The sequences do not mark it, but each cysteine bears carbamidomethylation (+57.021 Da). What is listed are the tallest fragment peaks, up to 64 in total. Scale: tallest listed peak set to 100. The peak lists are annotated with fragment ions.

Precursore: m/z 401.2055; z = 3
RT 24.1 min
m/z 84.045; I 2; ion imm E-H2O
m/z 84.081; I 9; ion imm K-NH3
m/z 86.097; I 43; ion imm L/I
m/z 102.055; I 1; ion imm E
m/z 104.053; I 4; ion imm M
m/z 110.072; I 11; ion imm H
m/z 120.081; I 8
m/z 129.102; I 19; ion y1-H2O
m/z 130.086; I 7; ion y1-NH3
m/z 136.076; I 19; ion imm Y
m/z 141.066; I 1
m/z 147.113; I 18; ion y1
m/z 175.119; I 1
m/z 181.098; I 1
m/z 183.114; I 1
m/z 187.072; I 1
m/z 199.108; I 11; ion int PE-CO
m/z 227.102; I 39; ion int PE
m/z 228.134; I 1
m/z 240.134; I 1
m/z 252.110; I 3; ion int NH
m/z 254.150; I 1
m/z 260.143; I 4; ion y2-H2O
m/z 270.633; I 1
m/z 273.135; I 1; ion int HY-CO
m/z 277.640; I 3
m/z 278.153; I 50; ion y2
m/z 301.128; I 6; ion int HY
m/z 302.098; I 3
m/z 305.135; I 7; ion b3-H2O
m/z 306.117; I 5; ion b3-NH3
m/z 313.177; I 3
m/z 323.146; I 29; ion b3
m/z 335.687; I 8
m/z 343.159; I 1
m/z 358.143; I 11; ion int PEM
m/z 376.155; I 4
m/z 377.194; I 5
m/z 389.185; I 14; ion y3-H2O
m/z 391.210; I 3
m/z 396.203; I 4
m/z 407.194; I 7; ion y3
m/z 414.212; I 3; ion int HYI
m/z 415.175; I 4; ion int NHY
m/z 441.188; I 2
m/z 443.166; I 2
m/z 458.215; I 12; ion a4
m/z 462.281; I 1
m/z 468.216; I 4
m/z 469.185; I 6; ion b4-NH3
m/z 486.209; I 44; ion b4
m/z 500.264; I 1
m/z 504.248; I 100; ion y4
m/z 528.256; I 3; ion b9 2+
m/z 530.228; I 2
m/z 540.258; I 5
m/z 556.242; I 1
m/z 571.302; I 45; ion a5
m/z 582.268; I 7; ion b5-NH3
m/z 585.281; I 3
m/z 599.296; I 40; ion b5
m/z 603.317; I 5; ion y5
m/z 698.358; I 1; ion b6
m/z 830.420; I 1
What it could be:
- ANHYIVPEMK - 99%
Formula: C54H84N14O15S
Calculated monoisotopic mass: 1200.5961 Da
Error: -1.2 ppm
Stretches of unproven order: A1-H3

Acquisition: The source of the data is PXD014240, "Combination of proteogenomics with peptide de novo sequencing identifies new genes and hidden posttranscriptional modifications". Biological source: Sordaria macrospora. Sample conditions: strain: R19027 (wild type); genotype: wild type; genome: PRJNA391581; material: mycelium; time: 7 days; medium: BMM liquid medium; method: trypsin digestion, pH 8. Digest: trypsin.